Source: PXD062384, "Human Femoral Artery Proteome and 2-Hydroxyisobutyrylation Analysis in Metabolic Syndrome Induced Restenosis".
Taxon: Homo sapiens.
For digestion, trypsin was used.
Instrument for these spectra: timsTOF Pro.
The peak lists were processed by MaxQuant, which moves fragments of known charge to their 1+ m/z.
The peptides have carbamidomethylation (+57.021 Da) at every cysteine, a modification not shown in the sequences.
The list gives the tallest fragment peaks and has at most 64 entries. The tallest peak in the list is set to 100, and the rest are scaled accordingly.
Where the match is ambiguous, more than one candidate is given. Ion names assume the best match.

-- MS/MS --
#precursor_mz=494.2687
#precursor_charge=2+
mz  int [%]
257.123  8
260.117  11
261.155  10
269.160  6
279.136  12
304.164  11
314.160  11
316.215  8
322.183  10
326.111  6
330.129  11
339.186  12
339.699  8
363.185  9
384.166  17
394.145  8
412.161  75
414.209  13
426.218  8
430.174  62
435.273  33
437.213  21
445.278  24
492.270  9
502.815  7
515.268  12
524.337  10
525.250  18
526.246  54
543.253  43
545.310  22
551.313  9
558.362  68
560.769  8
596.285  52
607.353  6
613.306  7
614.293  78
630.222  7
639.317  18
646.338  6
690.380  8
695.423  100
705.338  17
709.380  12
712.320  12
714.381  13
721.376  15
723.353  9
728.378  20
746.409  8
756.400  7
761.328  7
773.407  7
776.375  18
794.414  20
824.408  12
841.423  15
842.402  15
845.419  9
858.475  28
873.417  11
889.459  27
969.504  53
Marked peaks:
ion	m/z
y_2	261.155
y_4	445.278
y_5	558.362
y_6	695.423
y_7	858.475
b_3	430.174
b_4	543.253
b_5	614.293
b_7	841.423
y_6-NH3²⁺	339.699
b_3-H2O	412.161
b_4-H2O	525.250
b_5-H2O	596.285
internal HLAI	435.273
Leading candidate: EYHLAINK - confident
Modified residues: none; Calculated mass: 986.5185 Da; Mass error: +4.4 ppm; Matched intensity: 48%; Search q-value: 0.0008; From protein: Galactose mutarotase (GALM, Q96C23); Residues: 94-101; Observed mass: 986.523 Da